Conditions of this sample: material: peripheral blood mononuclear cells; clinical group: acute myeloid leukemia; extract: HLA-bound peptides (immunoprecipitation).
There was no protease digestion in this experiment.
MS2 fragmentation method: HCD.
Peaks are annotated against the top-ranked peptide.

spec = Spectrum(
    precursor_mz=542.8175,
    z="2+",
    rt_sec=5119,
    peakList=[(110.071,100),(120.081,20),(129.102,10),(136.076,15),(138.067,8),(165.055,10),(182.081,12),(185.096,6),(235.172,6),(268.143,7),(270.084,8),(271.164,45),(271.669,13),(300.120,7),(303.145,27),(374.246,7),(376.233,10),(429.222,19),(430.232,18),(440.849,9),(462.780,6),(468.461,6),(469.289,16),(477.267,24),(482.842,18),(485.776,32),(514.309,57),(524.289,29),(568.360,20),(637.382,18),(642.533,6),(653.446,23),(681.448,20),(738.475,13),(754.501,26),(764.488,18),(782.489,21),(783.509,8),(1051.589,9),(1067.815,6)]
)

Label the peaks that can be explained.
303.145: y2 +HF | 469.289: b4 | 568.360: b5 +V | 681.448: b6 +I | 782.489: b7 +T | 268.143: b2-17 | 764.488: b7-18 | 653.446: a6 | 754.501: a7 | 110.071: imm(H) | 120.081: imm(F)

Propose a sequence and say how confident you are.
QRALVITHF (almost certain, 98%)

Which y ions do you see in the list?
y2.

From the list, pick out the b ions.
b4, b5, b6 and b7.